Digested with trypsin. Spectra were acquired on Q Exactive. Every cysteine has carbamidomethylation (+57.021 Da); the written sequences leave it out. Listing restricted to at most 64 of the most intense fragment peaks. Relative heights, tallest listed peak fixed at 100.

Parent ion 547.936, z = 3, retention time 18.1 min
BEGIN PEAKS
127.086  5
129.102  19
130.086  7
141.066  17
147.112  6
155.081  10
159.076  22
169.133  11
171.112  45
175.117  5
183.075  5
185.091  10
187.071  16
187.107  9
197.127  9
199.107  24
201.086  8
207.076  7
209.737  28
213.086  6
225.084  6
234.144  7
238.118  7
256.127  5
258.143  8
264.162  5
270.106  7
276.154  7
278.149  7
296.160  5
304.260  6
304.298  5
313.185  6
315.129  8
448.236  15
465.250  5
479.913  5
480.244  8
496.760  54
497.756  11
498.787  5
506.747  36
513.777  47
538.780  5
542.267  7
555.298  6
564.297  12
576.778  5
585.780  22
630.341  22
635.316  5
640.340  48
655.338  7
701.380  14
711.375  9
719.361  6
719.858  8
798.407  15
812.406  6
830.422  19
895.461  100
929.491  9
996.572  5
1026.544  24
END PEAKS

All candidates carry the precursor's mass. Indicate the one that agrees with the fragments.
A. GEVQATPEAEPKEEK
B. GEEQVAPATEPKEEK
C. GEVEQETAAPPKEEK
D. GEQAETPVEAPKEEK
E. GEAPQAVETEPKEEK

D, i.e. GEQAETPVEAPKEEK.

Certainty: high, 99%
Annotated peaks:
147.112,y1
276.154,y2
630.341,y5
701.380,y6
830.422,y7
929.491,y8
465.250,y8 2+
1026.544,y9
513.777,y9 2+
564.297,y10 2+
187.071,b2
315.129,b3
129.102,y1-H2O
130.086,y1-NH3
258.143,y2-H2O
812.406,y7-H2O
555.298,y10-H2O 2+
655.338,y12-H2O 2+
719.361,y13-H2O 2+
719.858,y13-NH3 2+
159.076,a2
Another precursor seems to contribute: TPPSAPSPSPR, charge 2, m/z 547.28; its peaks: y1 175.117, b2 199.107, b3 296.160, y6 640.340, y7 711.375, y8 798.407, y9 895.461